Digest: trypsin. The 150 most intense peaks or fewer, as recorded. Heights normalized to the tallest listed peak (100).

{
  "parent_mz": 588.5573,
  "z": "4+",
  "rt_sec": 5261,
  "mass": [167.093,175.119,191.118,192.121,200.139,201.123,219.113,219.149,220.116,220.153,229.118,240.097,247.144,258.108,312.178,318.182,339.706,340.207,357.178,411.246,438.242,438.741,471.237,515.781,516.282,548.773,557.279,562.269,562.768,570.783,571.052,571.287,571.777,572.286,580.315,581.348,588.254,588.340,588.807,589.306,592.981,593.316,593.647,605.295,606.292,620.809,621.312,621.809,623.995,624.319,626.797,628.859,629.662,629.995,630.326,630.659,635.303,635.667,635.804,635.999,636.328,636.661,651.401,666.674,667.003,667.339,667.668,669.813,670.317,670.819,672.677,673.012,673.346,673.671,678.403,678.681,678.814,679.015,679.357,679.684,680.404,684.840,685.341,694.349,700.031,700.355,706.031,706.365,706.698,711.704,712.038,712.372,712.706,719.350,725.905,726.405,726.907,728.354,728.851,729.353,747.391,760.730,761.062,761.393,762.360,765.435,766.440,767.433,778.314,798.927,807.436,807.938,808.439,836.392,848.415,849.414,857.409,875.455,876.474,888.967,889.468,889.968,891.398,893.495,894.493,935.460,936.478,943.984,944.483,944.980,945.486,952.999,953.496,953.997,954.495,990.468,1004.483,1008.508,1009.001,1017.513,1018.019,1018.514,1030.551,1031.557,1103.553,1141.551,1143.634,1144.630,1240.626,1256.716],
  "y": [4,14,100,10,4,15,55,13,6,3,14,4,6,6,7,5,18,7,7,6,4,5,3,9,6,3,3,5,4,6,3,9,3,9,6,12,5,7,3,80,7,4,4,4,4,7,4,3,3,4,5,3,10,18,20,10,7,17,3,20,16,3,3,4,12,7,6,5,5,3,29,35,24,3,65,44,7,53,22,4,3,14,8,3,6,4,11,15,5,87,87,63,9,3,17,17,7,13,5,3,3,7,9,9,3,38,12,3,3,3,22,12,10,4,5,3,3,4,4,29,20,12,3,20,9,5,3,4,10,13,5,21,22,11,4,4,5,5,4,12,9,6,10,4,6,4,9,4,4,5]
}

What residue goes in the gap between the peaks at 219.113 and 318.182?
A gap of 99.069 fits valine (V), residue mass 99.068.

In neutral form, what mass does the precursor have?
2350.200 Da, calculated as (m/z − 1.00728) × 4.

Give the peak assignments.
191.118 [a2+], 711.704 [y17+++], 712.038 [y17+++ isotope], 678.403 [y6+], 712.372 [y17+++ 2nd isotope], 219.113 [b2+], 679.015 [y16+++ isotope], 678.681 [y16+++], 765.435 [y7+], 888.967 [y14++], 807.436 [y13++], 953.496 [y15++ isotope], 952.999 [y15++], 893.495 [y8+], 635.999 [y15+++ isotope], 889.468 [y14++ isotope], 339.706 [y6++], 725.905 [y12++], 635.667 [y15+++], 726.405 [y12++ isotope], 636.328 [y15+++ 2nd isotope], 201.123 [internal VE-CO], 229.118 [internal VE], 175.119 [y1+], 944.980 [y15-NH3++ isotope], 219.149 [internal FV-CO], 889.968 [y14++ 2nd isotope], 807.938 [y13++ isotope], 766.440 [y7+ isotope], 581.348 [y5+], 1017.513 [y16++], 953.997 [y15++ 2nd isotope], 944.483 [y15-NH3++], 1030.551 [y9+], 192.121 [a2+ isotope], 808.439 [y13++ 2nd isotope], 761.393 [y18+++ 2nd isotope], 894.493 [y8+ isotope], 515.781 [y9++], 712.706 [y17+++ 3rd isotope], 1143.634 [y10+], 1018.019 [y16++ isotope], 761.062 [y18+++ isotope], 357.178 [internal VEQ], 340.207 [y6++ isotope], 592.981 [y14+++], 760.730 [y18+++], 312.178 [y2+], 726.907 [y12++ 2nd isotope], 258.108 [internal EQ], 1018.514 [y16++ 2nd isotope], 220.116 [b2+ isotope], 516.282 [y9++ isotope], 247.144 [internal FV], 411.246 [y3+], 438.741 [y8-NH3++], 1256.716 [y11+], 1008.508 [y16-H2O++], 318.182 [b3+], 945.486 [y15-NH3++ 2nd isotope], 1009.001 [y16-H2O++ isotope], 954.495 [y15++ 3rd isotope], 240.097 [internal EQ-H2O], 943.984 [y15-H2O++], 593.316 [y14+++ isotope], 1144.630 [y10+ isotope], 1031.557 [y9+ isotope], 876.474 [y8-NH3+], 438.242 [y8-H2O++], 593.647 [y14+++ 2nd isotope], 628.859 [y11++], 636.661 [y15+++ 3rd isotope], 798.927 [y13-NH3++], 220.153 [internal FV-CO isotope], 471.237 [internal YH(cam)I]

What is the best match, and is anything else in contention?
AFVEQYYH(cam)ILHQSPGLVHR, 90%

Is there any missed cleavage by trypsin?
Zero missed sites.

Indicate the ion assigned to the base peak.
The ion a2+ gives the peak at m/z 191.118; it corresponds to the first 2 residues (AF), charge 1+, minus CO.

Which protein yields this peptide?
Nuclear transport factor 2 (NTF2, Q9FME2), residues 18 to 36; the same sequence is also encoded elsewhere (other genes: 2).